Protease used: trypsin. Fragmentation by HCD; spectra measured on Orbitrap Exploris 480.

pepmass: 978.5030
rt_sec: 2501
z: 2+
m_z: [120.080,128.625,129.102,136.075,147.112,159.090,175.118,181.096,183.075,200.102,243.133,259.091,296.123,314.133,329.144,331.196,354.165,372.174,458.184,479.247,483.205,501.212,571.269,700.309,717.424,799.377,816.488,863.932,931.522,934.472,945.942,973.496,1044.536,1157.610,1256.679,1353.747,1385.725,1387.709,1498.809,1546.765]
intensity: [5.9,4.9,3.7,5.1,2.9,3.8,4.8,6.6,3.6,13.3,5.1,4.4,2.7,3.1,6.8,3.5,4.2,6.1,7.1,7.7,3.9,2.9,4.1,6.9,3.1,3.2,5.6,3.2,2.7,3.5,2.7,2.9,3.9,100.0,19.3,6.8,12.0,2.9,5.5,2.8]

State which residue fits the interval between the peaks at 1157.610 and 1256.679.
A gap of 99.069 fits valine (V), residue mass 99.068.

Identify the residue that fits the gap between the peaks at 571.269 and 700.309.
The residue mass of glutamate (E) is 129.043, which matches the gap of 129.040.

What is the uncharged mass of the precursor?
1954.991 Da = 2 × (m/z − 1.00728).

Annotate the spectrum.
| m/z | ion |
|---|---|
| 175.118 | y1 |
| 183.075 | b2-NH3 |
| 200.102 | b2 |
| 243.133 | int EL |
| 259.091 | int EE |
| 329.144 | b3 |
| 354.165 | int EEL-H2O |
| 372.174 | int EEL |
| 458.184 | b4 |
| 571.269 | b5 |
| 700.309 | b6 |
| 717.424 | y7 |
| 799.377 | b7 |
| 816.488 | y8 |
| 931.522 | y9 |
| 934.472 | y17-NH3^2+ |
| 1157.610 | y11 |
| 1256.679 | y12 |
| 1385.725 | y13 |
| 1498.809 | y14 |

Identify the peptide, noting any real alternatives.
AQEELEVPEDVTTVAGLR
Estimated probability: 99%

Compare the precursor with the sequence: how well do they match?
The theoretical value, m/z 978.4997, yields a relative error of +3.4 ppm.